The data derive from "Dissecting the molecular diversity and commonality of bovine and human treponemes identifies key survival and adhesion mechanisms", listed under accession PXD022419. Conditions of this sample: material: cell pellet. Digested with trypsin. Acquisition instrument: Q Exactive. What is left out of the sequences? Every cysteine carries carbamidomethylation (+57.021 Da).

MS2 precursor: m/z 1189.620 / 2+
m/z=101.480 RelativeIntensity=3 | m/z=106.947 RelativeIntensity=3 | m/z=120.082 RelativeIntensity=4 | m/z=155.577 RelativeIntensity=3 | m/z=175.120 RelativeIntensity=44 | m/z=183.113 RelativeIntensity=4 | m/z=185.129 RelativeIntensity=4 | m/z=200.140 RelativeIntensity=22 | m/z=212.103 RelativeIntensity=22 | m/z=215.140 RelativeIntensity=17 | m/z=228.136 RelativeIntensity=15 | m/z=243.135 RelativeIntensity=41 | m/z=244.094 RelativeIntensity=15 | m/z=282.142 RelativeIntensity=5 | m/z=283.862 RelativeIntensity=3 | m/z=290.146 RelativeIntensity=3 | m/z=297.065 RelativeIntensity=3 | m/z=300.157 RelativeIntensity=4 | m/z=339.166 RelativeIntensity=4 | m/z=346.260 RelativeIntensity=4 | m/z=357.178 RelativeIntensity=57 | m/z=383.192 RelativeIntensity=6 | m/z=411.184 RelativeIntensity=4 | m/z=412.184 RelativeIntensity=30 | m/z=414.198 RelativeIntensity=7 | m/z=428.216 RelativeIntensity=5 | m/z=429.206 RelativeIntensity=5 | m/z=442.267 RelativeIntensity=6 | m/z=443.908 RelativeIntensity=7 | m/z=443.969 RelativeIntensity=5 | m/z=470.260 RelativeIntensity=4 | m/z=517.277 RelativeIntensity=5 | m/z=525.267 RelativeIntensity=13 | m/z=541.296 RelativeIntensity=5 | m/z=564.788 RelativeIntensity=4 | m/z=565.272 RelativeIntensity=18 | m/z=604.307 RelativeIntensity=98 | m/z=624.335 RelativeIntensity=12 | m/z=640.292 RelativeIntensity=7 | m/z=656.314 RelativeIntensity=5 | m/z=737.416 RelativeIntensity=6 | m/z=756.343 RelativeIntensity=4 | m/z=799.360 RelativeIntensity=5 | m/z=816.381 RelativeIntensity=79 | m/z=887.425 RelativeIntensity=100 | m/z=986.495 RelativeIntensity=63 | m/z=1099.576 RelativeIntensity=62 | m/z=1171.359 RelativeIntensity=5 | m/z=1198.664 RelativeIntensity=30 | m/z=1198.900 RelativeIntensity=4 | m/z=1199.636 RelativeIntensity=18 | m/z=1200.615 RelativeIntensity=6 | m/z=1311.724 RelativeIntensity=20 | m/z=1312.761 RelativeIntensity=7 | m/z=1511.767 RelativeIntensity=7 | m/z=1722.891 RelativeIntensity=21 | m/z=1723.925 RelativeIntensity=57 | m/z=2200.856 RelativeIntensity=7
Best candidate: IENLADPNAELVIVAPDSGAVDR
How sure: confident
Mods: none; Theoretical neutral mass: 2377.2125 Da; Bonds covered: 15 of 22; From protein: ribose-phosphate diphosphokinase (HMPREF9195_00890, A0AA87NSQ1); Location: 230-252; Observed mass: 2377.225 Da
Ion assignments:
175.120  y1
185.129  internal-LA
200.140  internal-NL-CO
212.103  internal-PN
215.140  a2
228.136  internal-NL
243.135  b2
244.094  internal-EN
290.146  y2
300.157  internal-LAD
339.166  b3-H2O
357.178  b3
383.192  internal-VAPD
412.184  internal-PNAE
414.198  internal-NLAD
428.216  internal-ENLA
442.267  a4
470.260  b4
517.277  y5
525.267  internal-PNAEL
541.296  b5
604.307  y6
624.335  internal-PNAELV
656.314  b6
799.360  y8-NH3
816.381  y8
887.425  y9
986.495  y10
1099.576  y11
1198.664  y12
1311.724  y13
1722.891  y17